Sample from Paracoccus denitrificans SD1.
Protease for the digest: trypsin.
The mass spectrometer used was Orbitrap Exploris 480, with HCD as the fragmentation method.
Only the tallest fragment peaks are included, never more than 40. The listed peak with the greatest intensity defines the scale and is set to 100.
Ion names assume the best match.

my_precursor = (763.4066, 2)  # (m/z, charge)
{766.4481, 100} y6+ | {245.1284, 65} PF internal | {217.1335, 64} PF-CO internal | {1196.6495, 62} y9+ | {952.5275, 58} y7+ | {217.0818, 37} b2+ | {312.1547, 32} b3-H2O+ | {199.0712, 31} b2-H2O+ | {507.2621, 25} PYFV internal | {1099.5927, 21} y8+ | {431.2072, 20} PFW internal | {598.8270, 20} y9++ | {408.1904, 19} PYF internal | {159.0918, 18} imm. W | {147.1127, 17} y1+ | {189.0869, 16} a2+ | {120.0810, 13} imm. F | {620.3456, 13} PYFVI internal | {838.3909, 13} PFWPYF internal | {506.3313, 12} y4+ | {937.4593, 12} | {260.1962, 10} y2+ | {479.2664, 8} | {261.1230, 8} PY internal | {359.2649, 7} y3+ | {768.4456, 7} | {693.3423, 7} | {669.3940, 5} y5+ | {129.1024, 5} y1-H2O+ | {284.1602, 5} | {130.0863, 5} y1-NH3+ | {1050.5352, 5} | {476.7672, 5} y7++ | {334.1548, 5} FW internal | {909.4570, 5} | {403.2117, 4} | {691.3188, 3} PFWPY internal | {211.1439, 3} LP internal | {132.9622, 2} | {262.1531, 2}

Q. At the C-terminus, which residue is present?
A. Lysine (K).

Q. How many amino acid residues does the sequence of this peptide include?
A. Residue count: 12.

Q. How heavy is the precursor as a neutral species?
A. It is 1524.799 Da, since (m/z − 1.00728) × 2 gives that value.

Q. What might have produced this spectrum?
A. DTLPFWPYFVIK 99%

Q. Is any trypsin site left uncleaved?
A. None.

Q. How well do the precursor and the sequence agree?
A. The theoretical m/z is 763.4081, which gives an error of -2.0 ppm.